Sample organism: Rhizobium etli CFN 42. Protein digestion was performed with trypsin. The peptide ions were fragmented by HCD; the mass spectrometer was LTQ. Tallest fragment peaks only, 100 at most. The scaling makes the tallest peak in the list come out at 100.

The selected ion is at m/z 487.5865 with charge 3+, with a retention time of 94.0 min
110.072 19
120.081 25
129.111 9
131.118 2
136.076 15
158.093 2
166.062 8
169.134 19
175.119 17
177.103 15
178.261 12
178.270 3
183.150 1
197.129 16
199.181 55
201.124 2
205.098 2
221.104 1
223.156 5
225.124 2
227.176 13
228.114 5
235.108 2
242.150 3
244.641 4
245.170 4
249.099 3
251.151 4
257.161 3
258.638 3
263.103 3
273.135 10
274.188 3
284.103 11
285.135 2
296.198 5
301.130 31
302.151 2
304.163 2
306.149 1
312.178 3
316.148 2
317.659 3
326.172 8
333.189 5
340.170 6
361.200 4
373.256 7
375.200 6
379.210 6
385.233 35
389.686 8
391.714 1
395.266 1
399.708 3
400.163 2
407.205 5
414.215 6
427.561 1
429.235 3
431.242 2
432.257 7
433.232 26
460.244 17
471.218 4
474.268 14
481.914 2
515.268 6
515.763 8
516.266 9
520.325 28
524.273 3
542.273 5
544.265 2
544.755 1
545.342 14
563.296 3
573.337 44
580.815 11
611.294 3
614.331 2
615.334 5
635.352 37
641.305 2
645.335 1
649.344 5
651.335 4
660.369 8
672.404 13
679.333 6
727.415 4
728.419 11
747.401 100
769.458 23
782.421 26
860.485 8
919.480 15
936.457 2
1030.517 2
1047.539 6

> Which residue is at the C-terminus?
Arginine (R)

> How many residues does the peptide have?
11 residues long.

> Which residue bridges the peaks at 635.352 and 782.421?
The two peaks differ by 147.069; this matches phenylalanine (F), residue mass 147.068.

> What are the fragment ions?
y(1) 175.119
y(2) 274.188
y(3) 373.256
y(4) 520.325
y(5) 635.352
y(6) 782.421
y(6)++ 391.714
y(7) 919.480
y(7)++ 460.244
y(8) 1047.539
y(8)++ 524.273
y(9)++ 580.815
y(10)++ 649.344
y(10)+++ 433.232
b(2) 301.130
b(3) 414.215
b(4) 542.273
b(5) 679.333
b(5)++ 340.170
b(7)++ 471.218
b(8)++ 544.755
y(1)-NH3 158.093
y(2)-NH3 257.161
y(8)-NH3 1030.517
y(8)-H2O++ 515.268
y(8)-NH3++ 515.763
a(2) 273.135
a(5) 651.335
p-NH3+++ 481.914
internal-HIQ 379.210
internal-HFD 400.163
internal-HIQH 516.266
H immonium 110.072
F immonium 120.081
Y immonium 136.076

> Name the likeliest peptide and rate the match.
YHIQHFDFVVR (confidence 99%)
Apparently also in the isolation window: LISDLVSAR [z=2] - b(2) 227.176, y(3) 333.189, b(4) 429.235, y(4) 432.257, y(5) 545.342, y(6) 660.369, b(7) 728.419, y(7) 747.401, y(8) 860.485